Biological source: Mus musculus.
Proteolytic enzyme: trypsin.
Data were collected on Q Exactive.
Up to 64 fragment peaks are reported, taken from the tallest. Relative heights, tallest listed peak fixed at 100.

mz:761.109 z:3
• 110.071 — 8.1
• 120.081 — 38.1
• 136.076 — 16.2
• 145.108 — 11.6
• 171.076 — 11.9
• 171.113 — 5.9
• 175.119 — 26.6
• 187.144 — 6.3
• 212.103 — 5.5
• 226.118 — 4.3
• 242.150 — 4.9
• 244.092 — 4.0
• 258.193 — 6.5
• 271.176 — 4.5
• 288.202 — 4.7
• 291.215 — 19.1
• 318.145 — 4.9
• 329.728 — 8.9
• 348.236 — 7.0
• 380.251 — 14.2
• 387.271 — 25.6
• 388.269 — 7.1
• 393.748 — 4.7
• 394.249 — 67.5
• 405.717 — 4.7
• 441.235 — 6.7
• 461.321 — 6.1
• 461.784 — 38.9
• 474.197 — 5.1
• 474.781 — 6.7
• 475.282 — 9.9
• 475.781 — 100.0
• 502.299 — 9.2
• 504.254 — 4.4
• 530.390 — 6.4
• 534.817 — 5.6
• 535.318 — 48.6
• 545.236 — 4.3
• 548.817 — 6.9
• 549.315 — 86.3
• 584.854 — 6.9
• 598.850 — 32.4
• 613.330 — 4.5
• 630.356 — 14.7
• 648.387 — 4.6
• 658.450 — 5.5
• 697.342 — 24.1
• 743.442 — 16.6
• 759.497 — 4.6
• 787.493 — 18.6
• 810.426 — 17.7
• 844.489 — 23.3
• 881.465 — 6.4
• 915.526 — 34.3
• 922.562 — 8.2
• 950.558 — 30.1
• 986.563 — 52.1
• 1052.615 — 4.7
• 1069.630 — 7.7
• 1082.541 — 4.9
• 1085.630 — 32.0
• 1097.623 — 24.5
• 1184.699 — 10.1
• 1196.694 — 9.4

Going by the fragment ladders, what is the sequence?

Converting the precursor at m/z 761.109 (3+) to neutral mass gives 2280.305 Da.

y fragments, read from the C-terminus, starting with one water and one proton (19.018):
y1 175.119: +156.101 = R
y2 288.202: +113.083 = L/I
y3 387.271: +99.069 = V
y4 502.299: +115.028 = D
y5 630.356: +128.057 = Q
y6 743.442: +113.086 = L/I
y7 844.489: +101.047 = T
y8 915.526: +71.037 = A
y9 986.563: +71.037 = A
y10 1085.630: +99.067 = V
y11 1184.699: +99.069 = V
Gap between the last y ion and the whole peptide (MH+): 1096.61 = an open gap

For the b series, read from the N-terminus and start from a proton (1.007):
b1 258.193: +257.186 = L/I with the terminal +144.10
b2 530.390: +272.197 = K(+144.10)
b3 658.450: +128.060 = Q
b4 787.493: +129.043 = E
b5 950.558: +163.065 = Y
b6 1097.623: +147.065 = F
b7 1196.694: +99.071 = V

The peptide [+144.1021]-LK[+144.1021]QEYFVVAATLQDVIR is the match, with a theoretical mass of 2280.309 Da. The mass differences alone cannot distinguish L from I.

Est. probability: 0.99
Assignments: y1 175.12 | y2 288.20 | y3 387.27 | y4 502.30 | y5 630.36 | y6 743.44 | y7 844.49 | y8 915.53 | y9 986.56 | y10 1085.63 | y11 1184.70 | b1 258.19 | b2 530.39 | b3 658.45 | b3^2+ 329.73 | b4 787.49 | b4^2+ 394.25 | b5 950.56 | b5^2+ 475.78 | b6 1097.62 | b6^2+ 549.32 | b7 1196.69 | b7^2+ 598.85 | b8^2+ 648.39 | y2-NH3 271.18 | y5-NH3 613.33 | a4 759.50 | a5 922.56 | a6 1069.63 | int(VA) 171.11 | int(LQ) 242.15 | int(QD) 244.09 | imm(F) 120.08 | imm(Y) 136.08 | tag ion 145.11